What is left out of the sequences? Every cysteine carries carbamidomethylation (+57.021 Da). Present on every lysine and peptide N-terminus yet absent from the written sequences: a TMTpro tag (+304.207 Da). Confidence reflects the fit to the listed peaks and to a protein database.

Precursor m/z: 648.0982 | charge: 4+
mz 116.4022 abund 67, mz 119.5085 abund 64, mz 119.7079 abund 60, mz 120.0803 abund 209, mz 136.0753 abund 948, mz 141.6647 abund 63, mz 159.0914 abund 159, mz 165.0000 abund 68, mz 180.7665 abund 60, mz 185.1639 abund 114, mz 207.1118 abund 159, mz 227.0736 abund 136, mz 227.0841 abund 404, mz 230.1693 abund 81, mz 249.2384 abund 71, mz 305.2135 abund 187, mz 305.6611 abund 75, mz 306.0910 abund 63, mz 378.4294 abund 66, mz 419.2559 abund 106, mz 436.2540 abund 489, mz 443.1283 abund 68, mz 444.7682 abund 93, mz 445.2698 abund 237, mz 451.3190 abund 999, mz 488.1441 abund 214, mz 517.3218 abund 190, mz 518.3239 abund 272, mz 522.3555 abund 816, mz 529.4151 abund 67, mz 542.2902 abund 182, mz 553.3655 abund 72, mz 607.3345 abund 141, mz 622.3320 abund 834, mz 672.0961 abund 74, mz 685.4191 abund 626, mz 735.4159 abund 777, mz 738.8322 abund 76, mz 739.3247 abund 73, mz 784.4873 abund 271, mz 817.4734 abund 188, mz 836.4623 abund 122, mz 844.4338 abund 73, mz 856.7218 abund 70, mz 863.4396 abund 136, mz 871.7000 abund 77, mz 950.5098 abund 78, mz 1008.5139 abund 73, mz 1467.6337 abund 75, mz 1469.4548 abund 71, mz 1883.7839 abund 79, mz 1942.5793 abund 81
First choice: MWITNGPDCDVLVVYAK
Est. probability: 99%
Mods: only the fixed ones
Elemental formula: C105[13C]14H187N23[15N]4O32S2
Calculated mass: 2588.3628 Da
Mass error: +0.3 ppm
Backbone bonds with an ion: 9 of 16
Order taken from the database: G6-V13
Explained peaks:
- Y immonium, 136.0753
- W immonium, 159.0914
- intact tag, 305.2135
- b1+, 436.2540
- y1+, 451.3190
- int(PDCD), 488.1441
- y2+, 522.3555
- b2+, 622.3320
- y3+, 685.4191
- b3+, 735.4159
- y4+, 784.4873
- b4+, 836.4623
- b5+, 950.5098

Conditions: Protease used: trypsin. Data were collected on Orbitrap Exploris 480. Where isotope peaks gave a fragment's charge, it was converted to its singly charged m/z.